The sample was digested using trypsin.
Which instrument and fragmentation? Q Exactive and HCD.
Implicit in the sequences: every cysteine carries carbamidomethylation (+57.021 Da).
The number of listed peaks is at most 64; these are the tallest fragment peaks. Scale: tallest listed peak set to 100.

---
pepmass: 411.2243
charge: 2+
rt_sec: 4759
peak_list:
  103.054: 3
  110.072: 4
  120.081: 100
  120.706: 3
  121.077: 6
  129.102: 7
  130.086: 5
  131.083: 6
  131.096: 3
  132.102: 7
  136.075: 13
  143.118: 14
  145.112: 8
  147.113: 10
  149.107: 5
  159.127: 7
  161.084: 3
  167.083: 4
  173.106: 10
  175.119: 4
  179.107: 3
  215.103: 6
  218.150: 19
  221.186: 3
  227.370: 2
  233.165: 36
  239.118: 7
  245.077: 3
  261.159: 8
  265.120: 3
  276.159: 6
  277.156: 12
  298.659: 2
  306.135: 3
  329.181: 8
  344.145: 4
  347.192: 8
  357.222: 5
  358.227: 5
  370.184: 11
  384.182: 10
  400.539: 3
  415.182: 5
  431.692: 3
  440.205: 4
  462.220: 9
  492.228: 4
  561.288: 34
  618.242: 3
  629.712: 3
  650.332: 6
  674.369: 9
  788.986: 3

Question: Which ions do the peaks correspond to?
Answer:
147.113	y(1) +K
218.150	y(2) +A
347.192	y(3) +E
462.220	y(4) +D
561.288	y(5) +V
674.369	y(6) +L
261.159	b(2) +FL
129.102	y(1)-H2O
130.086	y(1)-NH3
329.181	y(3)-H2O
233.165	a(2)
215.103	VD internal
245.077	DE internal
344.145	VDE internal
415.182	VDEA internal
120.081	immonium F

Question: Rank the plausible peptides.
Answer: FLVDEAK (near certain)

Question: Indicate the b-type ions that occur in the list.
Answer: b2.